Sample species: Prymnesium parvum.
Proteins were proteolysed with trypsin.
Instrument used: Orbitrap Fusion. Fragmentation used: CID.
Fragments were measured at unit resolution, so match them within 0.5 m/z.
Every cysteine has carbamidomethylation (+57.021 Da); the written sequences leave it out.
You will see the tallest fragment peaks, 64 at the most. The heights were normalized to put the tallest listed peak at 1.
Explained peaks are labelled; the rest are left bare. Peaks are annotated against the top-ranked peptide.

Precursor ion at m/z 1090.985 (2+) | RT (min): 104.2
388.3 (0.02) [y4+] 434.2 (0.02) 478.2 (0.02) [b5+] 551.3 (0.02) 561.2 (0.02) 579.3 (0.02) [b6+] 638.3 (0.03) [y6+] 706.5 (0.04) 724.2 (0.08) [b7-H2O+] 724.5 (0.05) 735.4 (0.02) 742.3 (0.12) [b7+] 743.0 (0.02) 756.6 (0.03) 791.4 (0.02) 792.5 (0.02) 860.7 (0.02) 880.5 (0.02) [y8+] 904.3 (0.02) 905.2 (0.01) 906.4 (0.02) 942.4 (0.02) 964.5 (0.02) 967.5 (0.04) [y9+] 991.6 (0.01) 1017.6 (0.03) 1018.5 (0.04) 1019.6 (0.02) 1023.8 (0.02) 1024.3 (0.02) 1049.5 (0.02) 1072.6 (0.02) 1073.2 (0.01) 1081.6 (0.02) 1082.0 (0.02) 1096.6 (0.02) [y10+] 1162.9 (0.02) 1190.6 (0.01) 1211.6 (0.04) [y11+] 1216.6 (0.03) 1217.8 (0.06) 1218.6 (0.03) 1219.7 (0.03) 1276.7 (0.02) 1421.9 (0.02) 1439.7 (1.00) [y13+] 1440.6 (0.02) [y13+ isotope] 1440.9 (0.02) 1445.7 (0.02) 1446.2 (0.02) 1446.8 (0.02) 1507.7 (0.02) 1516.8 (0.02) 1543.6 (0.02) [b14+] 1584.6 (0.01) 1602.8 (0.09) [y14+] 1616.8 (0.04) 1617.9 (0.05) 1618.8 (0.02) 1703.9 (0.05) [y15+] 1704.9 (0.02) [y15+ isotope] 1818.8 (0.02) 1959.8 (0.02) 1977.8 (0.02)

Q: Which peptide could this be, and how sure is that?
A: GFASDTYPMDESELSYALGK
Estimated confidence: 0.99

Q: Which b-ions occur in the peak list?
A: b5, b6, b7 and b14.

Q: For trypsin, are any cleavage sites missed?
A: Zero missed sites.

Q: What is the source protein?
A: K Homology domain-containing protein (AB1Y20_008701, A0AB34IT52), residues 380 to 399; the same sequence is also encoded elsewhere (other genes: 1).

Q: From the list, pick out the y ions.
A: y4, y6, y8, y9, y10, y11, y13, y14 and y15.